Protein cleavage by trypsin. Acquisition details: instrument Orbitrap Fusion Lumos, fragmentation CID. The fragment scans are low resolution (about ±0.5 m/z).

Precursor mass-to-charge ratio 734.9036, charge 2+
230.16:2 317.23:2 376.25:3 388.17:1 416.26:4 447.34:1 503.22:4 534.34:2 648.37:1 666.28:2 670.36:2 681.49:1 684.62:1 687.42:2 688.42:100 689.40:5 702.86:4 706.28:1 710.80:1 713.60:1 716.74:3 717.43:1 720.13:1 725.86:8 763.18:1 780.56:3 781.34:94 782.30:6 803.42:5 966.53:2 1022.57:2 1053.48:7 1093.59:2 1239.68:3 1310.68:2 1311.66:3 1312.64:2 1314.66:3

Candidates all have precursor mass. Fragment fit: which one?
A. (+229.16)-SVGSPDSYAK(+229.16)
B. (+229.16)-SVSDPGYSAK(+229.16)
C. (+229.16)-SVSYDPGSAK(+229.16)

C
Matching the b and y ions to the spectrum gives 7 for A, 10 for B and 14 for C.

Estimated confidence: firm
Annotated peaks: b1 317.23, y1 376.25, b2 416.26, y2 447.34, b3 503.22, y3 534.34, b4-H2O 648.37, b4 666.28, y5-H2O 670.36, y5 688.42, y5+i 689.40, precursor-H2O²⁺ 725.86, b5 781.34, b5+i 782.30, y6 803.42, y7 966.53, b8 1022.57, y8 1053.48, b9 1093.59